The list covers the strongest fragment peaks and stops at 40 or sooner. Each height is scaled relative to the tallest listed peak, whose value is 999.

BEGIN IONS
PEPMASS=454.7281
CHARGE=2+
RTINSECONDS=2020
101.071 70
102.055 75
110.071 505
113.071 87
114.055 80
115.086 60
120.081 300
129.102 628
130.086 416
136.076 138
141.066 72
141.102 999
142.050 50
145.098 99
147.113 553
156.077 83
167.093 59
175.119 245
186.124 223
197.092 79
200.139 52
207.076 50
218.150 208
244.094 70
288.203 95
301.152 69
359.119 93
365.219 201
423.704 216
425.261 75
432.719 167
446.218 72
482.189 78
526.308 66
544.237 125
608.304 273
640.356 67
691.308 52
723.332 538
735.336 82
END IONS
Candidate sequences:
1) (cam)-KDGADFAK (85%)
Calculated monoisotopic mass: 907.4399 Da | Precursor error: +1.9 ppm | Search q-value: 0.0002
Peak assignments: y1-H2O 129.10 | y1 147.11 | y7 723.33 | y1-NH3 130.09 | F immonium 120.08 | y6 608.30 | b1 186.12 | y2 218.15 | y3 365.22 | b5 544.24 | internal-DGAD 359.12 | parent-NH3++ 446.22 | internal-DGA 244.09 | b2 301.15 | b6 691.31 | y2-H2O 200.14

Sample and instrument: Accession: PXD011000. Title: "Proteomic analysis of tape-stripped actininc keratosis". The material is from Homo sapiens. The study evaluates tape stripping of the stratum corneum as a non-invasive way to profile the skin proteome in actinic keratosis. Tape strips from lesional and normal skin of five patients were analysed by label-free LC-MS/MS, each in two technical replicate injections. The digesting enzyme was trypsin. Spectra were recorded on Q Exactive using HCD fragmentation.